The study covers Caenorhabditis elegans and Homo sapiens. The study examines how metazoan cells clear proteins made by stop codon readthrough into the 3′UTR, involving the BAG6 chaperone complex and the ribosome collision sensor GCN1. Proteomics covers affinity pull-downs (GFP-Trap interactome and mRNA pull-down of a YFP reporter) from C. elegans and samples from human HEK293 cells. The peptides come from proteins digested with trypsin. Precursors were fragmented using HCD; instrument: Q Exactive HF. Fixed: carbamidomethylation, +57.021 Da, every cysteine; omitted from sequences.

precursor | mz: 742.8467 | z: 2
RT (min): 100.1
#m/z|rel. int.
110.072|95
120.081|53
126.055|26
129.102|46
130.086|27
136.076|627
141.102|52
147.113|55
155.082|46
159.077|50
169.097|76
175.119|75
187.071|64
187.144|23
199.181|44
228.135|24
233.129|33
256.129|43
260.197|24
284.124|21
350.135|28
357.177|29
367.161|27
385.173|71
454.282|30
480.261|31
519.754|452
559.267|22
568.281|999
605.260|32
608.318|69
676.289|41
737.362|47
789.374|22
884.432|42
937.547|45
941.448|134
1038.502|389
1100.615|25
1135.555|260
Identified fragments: 175.12 [y1 +R]; 480.26 [y4 +GTF]; 608.32 [y5 +Q]; 737.36 [y6 +E]; 884.43 [y7 +F]; 941.45 [y8 +G]; 1038.50 [y9 +P]; 519.75 [y9++]; 1135.56 [y10 +P]; 568.28 [y10++]; 187.07 [b2 +DA]; 350.14 [b3 +Y]; 159.08 [a2]; 155.08 [PG internal]; 120.08 [imm. F]; 136.08 [imm. Y]
Match: DAYPPGFEQGTFR
Probability correct: 99%
Chemical formula: C68H93N17O21
Theoretical neutral mass: 1483.6732 Da
Precursor error: +3.8 ppm
Bonds covered: 9 of 12
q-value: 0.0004
Source protein: Peptidase S28 (pcp-3, O02252)
Position in protein: 570-582
Residues the ladder does not order: D1-A2, G10-F12